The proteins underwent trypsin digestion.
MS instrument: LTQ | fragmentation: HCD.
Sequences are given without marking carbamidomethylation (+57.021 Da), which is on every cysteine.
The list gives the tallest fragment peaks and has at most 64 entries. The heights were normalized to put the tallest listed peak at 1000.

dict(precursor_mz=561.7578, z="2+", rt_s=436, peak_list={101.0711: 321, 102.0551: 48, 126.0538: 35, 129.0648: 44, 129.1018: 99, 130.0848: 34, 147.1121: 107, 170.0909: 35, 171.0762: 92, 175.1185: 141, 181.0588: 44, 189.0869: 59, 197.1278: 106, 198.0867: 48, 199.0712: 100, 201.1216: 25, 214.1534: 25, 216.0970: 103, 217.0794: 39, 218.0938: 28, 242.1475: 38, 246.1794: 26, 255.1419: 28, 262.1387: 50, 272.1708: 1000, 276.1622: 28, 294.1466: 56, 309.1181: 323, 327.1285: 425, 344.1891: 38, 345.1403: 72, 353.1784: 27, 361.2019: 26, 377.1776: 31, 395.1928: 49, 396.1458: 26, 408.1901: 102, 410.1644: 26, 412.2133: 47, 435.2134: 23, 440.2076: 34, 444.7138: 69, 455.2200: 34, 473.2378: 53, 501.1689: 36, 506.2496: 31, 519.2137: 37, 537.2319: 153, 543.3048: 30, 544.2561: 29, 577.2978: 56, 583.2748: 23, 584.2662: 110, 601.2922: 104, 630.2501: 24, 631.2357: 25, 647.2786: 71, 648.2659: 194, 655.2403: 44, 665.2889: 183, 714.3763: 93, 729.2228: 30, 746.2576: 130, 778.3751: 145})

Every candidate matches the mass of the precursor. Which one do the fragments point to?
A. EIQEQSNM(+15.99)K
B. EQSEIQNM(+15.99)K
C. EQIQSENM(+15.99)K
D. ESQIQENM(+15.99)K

Answer: D
Compare the matched b and y ions: 3 for A, 5 for B, 4 for C and 8 for D.

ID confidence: confident
Fragment matches: {"327.13": "b3-H2O", "101.07": "Q immonium", "648.27": "y5-NH3", "665.29": "y5", "537.23": "y4", "778.38": "y6", "147.11": "y1", "601.29": "y5-CH4SO", "408.19": "y3", "199.07": "b2-H2O", "129.10": "y1-H2O", "714.38": "y6-CH4SO", "345.14": "b3", "647.28": "y5-H2O", "444.71": "y7-H2O++", "189.09": "a2", "294.15": "y2", "102.06": "a1", "217.08": "b2", "344.19": "y3-CH4SO", "130.08": "y1-NH3", "440.21": "b4-H2O"}